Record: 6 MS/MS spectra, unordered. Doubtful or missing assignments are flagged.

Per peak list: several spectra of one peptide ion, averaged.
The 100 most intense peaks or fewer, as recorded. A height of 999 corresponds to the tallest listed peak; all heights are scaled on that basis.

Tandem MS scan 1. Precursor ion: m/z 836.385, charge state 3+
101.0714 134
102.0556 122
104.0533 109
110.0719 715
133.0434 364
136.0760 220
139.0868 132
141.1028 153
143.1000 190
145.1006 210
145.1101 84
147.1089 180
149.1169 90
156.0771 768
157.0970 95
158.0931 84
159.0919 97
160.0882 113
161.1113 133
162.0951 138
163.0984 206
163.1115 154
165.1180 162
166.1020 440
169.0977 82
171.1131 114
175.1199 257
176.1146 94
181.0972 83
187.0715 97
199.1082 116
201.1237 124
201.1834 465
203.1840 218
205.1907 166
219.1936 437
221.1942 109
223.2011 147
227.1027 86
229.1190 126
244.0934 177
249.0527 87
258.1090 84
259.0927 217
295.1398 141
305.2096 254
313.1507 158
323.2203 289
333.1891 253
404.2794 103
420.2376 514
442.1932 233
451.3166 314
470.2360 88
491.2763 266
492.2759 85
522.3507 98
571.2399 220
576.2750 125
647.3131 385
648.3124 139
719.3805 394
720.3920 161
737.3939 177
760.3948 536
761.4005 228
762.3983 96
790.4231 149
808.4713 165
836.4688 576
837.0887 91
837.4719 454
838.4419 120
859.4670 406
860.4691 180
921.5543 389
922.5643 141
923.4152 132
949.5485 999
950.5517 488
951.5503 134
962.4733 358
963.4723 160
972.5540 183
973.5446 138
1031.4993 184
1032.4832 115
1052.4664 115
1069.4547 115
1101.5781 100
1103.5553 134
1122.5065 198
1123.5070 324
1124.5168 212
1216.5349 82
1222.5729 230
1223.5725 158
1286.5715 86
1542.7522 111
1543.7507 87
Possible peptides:
1. [+304.2054]-DALDAGDC[+57.0215]VVAEWRPM[+15.9949]NMH, 55%
2. [+304.2054]-DALDAGDC[+57.0215]VVAEWRPMNM[+15.9949]H, 40%
The peaks do not settle the modification site.
Protein match: 2-oxoglutarate dehydrogenase E1 component (sucA, P0AFG3)
Ions assigned, assuming the first: 156.08 -> y1; 1286.57 -> y10; 420.24 -> b1; 491.28 -> b2; 719.38 -> b4; 790.42 -> b5; 962.47 -> b7; 1122.51 -> b8; 1052.47 -> y8-CH4SO; 1123.51 -> y9-CH4SO; 1222.57 -> y10-CH4SO; 244.09 -> internal DAG; 102.06 -> imm(E); 104.05 -> imm(M); 110.07 -> imm(H); 133.04 -> imm(C(cam)); 159.09 -> imm(W); 305.21 -> cleaved tag; 492.28 -> b2 13C; 720.39 -> b4 13C; 963.47 -> b7 13C; 1124.52 -> y9-CH4SO 13C; 1223.57 -> y10-CH4SO 13C

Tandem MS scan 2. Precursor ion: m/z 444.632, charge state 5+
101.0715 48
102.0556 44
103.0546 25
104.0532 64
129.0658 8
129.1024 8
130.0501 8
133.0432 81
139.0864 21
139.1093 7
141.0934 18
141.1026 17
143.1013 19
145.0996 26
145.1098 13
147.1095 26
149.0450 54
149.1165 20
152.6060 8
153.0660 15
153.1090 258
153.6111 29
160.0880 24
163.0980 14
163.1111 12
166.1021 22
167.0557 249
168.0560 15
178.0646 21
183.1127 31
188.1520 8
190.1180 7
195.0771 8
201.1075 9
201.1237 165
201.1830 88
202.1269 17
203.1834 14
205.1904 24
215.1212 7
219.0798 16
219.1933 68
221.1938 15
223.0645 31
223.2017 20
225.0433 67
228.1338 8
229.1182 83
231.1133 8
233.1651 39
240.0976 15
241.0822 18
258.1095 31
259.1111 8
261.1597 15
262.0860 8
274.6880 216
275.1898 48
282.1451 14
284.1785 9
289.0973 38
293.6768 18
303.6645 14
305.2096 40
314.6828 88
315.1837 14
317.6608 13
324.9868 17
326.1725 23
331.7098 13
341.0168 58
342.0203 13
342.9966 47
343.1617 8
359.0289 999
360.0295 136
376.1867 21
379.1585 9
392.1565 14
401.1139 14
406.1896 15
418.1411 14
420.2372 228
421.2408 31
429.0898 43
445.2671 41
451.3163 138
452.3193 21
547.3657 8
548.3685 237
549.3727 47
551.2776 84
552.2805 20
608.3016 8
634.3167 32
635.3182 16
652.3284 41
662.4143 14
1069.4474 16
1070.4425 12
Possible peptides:
1. [+304.2054]-DMTC[+57.0215]QEFIDLNPK[+304.2054], 99%
Modified residues: an iTRAQ 8-plex tag on the N-terminus, carbamidomethylation on C4 and an iTRAQ 8-plex tag on K13 | Formula: C82[13C]14H155N23[15N]2O30S2 | Backbone bonds with an ion: 7 of 12 | Protein match: Acid stress chaperone HdeB (hdeB, P0AET2)
Ions assigned: 451.32 -> y1; 548.37 -> y2; 274.69 -> y2²⁺; 662.41 -> y3; 331.71 -> y3²⁺; 420.24 -> b1; 551.28 -> b2; 652.33 -> b3; 1069.45 -> b6; 634.32 -> b3-H2O; 343.16 -> internal DLN; 376.19 -> internal FID; 418.14 -> internal C[+57.0215]QE; 101.07 -> imm(Q); 102.06 -> imm(E); 104.05 -> imm(M); 133.04 -> imm(C(cam)); 305.21 -> cleaved tag; 275.19 -> y2²⁺ 13C; 421.24 -> b1 13C; 452.32 -> y1 13C; 549.37 -> y2 13C; 552.28 -> b2 13C; 635.32 -> b3-H2O 13C; 1070.44 -> b6 13C

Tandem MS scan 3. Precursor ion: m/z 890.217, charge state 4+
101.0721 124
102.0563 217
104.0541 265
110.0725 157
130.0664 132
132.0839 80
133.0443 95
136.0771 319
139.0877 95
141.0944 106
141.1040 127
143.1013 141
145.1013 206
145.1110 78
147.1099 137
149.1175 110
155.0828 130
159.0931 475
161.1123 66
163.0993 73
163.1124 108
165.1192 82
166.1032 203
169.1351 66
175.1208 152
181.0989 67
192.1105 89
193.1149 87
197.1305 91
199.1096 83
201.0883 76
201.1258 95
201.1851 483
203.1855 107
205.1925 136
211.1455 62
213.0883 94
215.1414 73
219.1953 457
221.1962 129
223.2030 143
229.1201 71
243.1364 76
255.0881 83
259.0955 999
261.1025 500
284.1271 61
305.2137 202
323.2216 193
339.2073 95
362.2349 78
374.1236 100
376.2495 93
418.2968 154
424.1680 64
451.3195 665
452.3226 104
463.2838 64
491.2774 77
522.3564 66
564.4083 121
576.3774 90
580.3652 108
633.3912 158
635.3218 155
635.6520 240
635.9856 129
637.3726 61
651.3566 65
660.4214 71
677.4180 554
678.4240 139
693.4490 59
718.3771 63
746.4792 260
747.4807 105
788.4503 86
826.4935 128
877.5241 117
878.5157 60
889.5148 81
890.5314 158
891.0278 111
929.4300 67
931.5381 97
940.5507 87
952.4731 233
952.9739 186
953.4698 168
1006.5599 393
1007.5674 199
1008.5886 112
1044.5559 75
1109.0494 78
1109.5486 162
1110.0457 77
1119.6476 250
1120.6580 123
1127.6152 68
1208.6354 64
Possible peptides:
1. [+304.2054]-GTIGLMEIPTTGETLDNIVC[+57.0215]FWQPEK[+304.2054], 90%
Modified residues: an iTRAQ 8-plex tag on the N-terminus, carbamidomethylation on C20 and an iTRAQ 8-plex tag on K26 | Formula: C145[13C]14H253N37[15N]2O48S2 | Backbone bonds with an ion: 11 of 25 | Protein match: Glucans biosynthesis protein D (mdoD, P40120)
Ions assigned: 451.32 -> y1; 580.37 -> y2; 677.42 -> y3; 339.21 -> y3²⁺; 362.23 -> b1; 463.28 -> b2; 576.38 -> b3; 633.39 -> b4; 746.48 -> b5; 877.52 -> b6; 1006.56 -> b7; 1119.65 -> b8; 788.45 -> y4-NH3; 101.07 -> imm(Q); 102.06 -> imm(E); 104.05 -> imm(M); 133.04 -> imm(C(cam)); 159.09 -> imm(W); 305.21 -> cleaved tag; 452.32 -> y1 13C; 678.42 -> y3 13C; 747.48 -> b5 13C; 878.52 -> b6 13C; 1007.57 -> b7 13C; 1120.66 -> b8 13C

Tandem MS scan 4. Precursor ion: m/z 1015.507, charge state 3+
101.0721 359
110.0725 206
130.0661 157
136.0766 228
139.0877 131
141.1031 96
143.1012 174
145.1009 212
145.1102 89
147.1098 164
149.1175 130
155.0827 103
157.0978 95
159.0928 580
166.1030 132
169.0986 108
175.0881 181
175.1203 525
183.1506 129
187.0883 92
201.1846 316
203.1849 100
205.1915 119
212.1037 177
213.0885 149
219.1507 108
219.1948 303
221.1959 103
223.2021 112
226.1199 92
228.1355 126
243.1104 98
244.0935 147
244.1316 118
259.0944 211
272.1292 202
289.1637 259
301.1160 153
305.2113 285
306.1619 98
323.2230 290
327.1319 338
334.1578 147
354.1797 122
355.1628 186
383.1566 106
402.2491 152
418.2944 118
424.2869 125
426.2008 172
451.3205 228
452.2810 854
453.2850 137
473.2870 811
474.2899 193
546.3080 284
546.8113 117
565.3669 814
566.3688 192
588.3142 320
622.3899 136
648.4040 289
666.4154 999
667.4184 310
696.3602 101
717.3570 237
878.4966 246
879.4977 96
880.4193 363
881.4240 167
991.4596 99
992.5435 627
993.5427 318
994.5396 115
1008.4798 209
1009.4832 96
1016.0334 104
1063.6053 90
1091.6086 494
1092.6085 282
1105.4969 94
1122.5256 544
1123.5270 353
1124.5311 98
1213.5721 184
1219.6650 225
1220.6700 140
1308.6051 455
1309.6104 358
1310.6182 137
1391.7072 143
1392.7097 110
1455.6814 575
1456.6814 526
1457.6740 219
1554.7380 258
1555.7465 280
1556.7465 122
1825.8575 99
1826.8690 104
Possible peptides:
1. [+304.2054]-FITPDNVQN[+0.9840]GVVFWNQYEDALNR, 99%
Modified residues: an iTRAQ 8-plex tag on the N-terminus and deamidation on N9 | Formula: C131[13C]7H202N35[15N]O42 | Backbone bonds with an ion: 20 of 22 | Protein match: Membrane-bound lytic murein transglycosylase B (mltB, P41052)
Ions assigned: 175.12 -> y1; 289.16 -> y2; 402.25 -> y3; 473.29 -> y4; 588.31 -> y5; 717.36 -> y6; 880.42 -> y7; 1008.48 -> y8; 1122.53 -> y9; 1308.61 -> y10; 1455.68 -> y11; 1554.74 -> y12; 1825.86 -> y15; 452.28 -> b1; 565.37 -> b2; 666.42 -> b3; 878.50 -> b5; 992.54 -> b6; 1091.61 -> b7; 1219.67 -> b8; 1391.71 -> b10; 991.46 -> y8-NH3; 1105.50 -> y9-NH3; 648.40 -> b3-H2O; 424.29 -> a1; 1063.61 -> a7; 157.10 -> internal GV; 213.09 -> internal PD; 228.14 -> internal VQ; 243.11 -> internal NQ; 244.09 -> internal QN[+0.9840]; 272.13 -> internal N[+0.9840]GV; 301.12 -> internal QN[+0.9840]G; 306.16 -> internal FW-CO; 327.13 -> internal PDN; 334.16 -> internal FW; 426.20 -> internal PDNV; 101.07 -> imm(Q); 136.08 -> imm(Y); 159.09 -> imm(W); 305.21 -> cleaved tag; 453.29 -> b1 13C; 474.29 -> y4 13C; 566.37 -> b2 13C; 667.42 -> b3 13C; 879.50 -> b5 13C; 881.42 -> y7 13C; 993.54 -> b6 13C; 994.54 -> b6 13C2; 1009.48 -> y8 13C; 1092.61 -> b7 13C; 1123.53 -> y9 13C; 1124.53 -> y9 13C2; 1220.67 -> b8 13C; 1309.61 -> y10 13C; 1310.62 -> y10 13C2; 1392.71 -> b10 13C; 1456.68 -> y11 13C; 1457.67 -> y11 13C2; 1555.75 -> y12 13C; 1556.75 -> y12 13C2; 1826.87 -> y15 13C

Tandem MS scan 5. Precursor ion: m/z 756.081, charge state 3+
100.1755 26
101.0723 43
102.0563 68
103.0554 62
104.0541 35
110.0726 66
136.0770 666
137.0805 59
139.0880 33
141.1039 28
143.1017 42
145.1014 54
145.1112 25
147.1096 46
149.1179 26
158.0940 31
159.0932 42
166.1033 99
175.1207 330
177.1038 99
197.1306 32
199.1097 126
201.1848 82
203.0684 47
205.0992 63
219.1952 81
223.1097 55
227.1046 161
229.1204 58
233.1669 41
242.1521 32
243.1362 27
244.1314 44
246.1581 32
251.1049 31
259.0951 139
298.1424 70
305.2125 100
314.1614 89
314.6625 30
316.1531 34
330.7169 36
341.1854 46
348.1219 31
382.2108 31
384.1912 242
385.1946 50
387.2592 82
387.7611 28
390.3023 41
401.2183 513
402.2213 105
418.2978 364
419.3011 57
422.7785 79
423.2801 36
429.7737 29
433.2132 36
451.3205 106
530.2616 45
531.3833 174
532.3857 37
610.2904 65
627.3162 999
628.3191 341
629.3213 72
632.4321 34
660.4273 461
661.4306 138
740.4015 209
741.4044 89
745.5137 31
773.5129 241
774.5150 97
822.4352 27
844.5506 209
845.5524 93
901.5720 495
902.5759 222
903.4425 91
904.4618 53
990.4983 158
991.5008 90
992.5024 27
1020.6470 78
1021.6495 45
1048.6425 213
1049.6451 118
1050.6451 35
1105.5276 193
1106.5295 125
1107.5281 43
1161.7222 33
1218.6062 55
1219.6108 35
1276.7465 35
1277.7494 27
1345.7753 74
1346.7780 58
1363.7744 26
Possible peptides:
1. [+304.2054]-ILELAGFLDSYIPEPER, 99%
Modified residues: an iTRAQ 8-plex tag on the N-terminus | Formula: C98[13C]7H164N23[15N]O31 | Backbone bonds with an ion: 15 of 16
Ions assigned: 175.12 -> y1; 401.22 -> y3; 530.26 -> y4; 627.32 -> y5; 314.16 -> y5²⁺; 740.40 -> y6; 990.50 -> y8; 1105.53 -> y9; 1218.61 -> y10; 418.30 -> b1; 531.38 -> b2; 660.43 -> b3; 773.51 -> b4; 844.55 -> b5; 901.57 -> b6; 1048.64 -> b7; 1161.72 -> b8; 1276.75 -> b9; 1363.77 -> b10; 158.09 -> y1-NH3; 384.19 -> y3-NH3; 610.29 -> y5-NH3; 1345.78 -> b10-H2O; 390.30 -> a1; 632.43 -> a3; 745.51 -> a4; 1020.65 -> a7; 177.10 -> internal GF-CO; 199.11 -> internal PE-CO; 203.07 -> internal DS; 205.10 -> internal GF; 223.11 -> internal SY-CO; 227.10 -> internal PE; 229.12 -> internal LD; 242.15 -> internal LAG; 243.14 -> internal LE; 251.10 -> internal SY; 298.14 -> internal LDS-H2O; 316.15 -> internal LDS; 433.21 -> internal GFLD; 102.06 -> imm(E); 136.08 -> imm(Y); 305.21 -> cleaved tag; 137.08 -> imm(Y) 13C; 314.66 -> y5²⁺ 13C; 385.19 -> y3-NH3 13C; 402.22 -> y3 13C; 419.30 -> b1 13C; 532.39 -> b2 13C; 628.32 -> y5 13C; 629.32 -> y5 13C2; 661.43 -> b3 13C; 741.40 -> y6 13C; 774.52 -> b4 13C; 845.55 -> b5 13C; 902.58 -> b6 13C; 991.50 -> y8 13C; 992.50 -> y8 13C2; 1021.65 -> a7 13C; 1049.65 -> b7 13C; 1050.65 -> b7 13C2; 1106.53 -> y9 13C; 1107.53 -> y9 13C2; 1219.61 -> y10 13C; 1277.75 -> b9 13C; 1346.78 -> b10-H2O 13C

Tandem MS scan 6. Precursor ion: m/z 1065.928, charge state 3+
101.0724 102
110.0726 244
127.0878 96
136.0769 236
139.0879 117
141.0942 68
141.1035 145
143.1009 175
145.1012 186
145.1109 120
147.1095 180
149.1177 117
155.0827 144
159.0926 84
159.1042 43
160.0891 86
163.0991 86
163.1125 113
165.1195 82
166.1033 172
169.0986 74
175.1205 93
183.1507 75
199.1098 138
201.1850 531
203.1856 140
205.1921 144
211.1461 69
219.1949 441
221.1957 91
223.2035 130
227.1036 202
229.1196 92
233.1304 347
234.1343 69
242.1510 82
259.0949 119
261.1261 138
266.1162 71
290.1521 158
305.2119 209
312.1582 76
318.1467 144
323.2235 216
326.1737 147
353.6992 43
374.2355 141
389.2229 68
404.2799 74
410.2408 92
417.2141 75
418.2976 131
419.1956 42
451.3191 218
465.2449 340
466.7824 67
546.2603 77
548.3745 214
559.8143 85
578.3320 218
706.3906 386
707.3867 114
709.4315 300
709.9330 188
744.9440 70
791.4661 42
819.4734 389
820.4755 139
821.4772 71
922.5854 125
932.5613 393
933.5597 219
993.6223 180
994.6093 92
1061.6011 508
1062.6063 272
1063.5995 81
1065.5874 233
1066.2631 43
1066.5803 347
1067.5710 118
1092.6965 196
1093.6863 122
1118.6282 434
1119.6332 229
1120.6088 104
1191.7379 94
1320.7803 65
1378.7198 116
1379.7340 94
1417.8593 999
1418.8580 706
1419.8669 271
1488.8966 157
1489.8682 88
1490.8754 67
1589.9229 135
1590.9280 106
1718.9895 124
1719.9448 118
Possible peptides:
1. [+304.2054]-C[+57.0215]IQLLEGPYVETAPEVVAAFRPK[+304.2054], 99%
Modified residues: an iTRAQ 8-plex tag on the N-terminus, carbamidomethylation on C1 and an iTRAQ 8-plex tag on K23 | Formula: C132[13C]14H235N35[15N]2O40S | Backbone bonds with an ion: 16 of 22 | Protein match: Molybdopterin adenylyltransferase (mog, P0AF03)
Ions assigned: 451.32 -> y1; 548.37 -> y2; 922.59 -> y5; 993.62 -> y6; 1092.70 -> y7; 1417.86 -> y10; 709.43 -> y10²⁺; 1488.90 -> y11; 744.94 -> y11²⁺; 1589.92 -> y12; 1718.99 -> y13; 465.24 -> b1; 578.33 -> b2; 706.39 -> b3; 819.47 -> b4; 932.56 -> b5; 1061.60 -> b6; 1118.63 -> b7; 127.09 -> internal GP-CO; 141.10 -> internal AP-CO; 155.08 -> internal GP; 169.10 -> internal AP; 199.11 -> internal PE-CO; 227.10 -> internal PE; 229.12 -> internal VE; 233.13 -> internal PY-CO; 242.15 -> internal IQ; 261.13 -> internal PY; 290.15 -> internal AAF; 318.15 -> internal GPY; 326.17 -> internal PEV; 389.22 -> internal VAAF; 417.21 -> internal GPYV; 101.07 -> imm(Q); 136.08 -> imm(Y); 305.21 -> cleaved tag; 234.13 -> internal PY-CO 13C; 707.39 -> b3 13C; 709.93 -> y10²⁺ 13C; 820.48 -> b4 13C; 821.48 -> b4 13C2; 933.56 -> b5 13C; 994.61 -> y6 13C; 1062.61 -> b6 13C; 1063.60 -> b6 13C2; 1093.69 -> y7 13C; 1119.63 -> b7 13C; 1418.86 -> y10 13C; 1419.87 -> y10 13C2; 1590.93 -> y12 13C

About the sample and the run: Sampled organism(s): Escherichia coli. The method of fragmentation was HCD.